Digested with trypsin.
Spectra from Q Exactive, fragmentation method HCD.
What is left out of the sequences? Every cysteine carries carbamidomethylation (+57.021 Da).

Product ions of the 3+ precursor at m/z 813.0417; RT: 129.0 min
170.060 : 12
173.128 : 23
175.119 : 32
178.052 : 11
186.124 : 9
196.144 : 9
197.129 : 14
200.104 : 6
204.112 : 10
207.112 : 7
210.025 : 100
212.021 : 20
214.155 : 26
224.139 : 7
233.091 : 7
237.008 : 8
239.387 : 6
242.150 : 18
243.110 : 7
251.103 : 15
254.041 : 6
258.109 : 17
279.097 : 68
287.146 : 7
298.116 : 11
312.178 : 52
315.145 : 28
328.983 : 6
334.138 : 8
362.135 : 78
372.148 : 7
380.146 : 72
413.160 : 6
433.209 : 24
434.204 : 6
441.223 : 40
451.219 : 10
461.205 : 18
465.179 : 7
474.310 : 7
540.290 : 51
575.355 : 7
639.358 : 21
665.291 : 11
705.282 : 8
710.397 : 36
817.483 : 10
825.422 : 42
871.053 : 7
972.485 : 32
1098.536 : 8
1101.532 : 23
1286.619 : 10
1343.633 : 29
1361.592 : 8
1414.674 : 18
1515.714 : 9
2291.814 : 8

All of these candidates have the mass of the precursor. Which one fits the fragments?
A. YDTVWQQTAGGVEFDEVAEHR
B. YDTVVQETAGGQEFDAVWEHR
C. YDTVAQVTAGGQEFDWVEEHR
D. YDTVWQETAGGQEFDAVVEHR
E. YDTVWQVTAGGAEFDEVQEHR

Candidate D. Ion types: b and y; matched: 6 for A, 5 for B, 5 for C, 16 for D and 6 for E.

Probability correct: 99%
Fragment assignments: 175.119 is y1, 243.110 is int GGQ, 251.103 is a2, 258.109 is int QE, 279.097 is b2, 312.178 is y2, 315.145 is int WQ, 334.138 is int FDA, 362.135 is b3-18, 372.148 is int GGQE, 380.146 is b3, 433.209 is int FDAV, 441.223 is y3, 461.205 is b4-18, 540.290 is y4, 639.358 is y5, 665.291 is b5, 710.397 is y6, 825.422 is y7, 972.485 is y8, 1101.532 is y9, 1286.619 is y11, 1343.633 is y12, 1414.674 is y13, 1515.714 is y14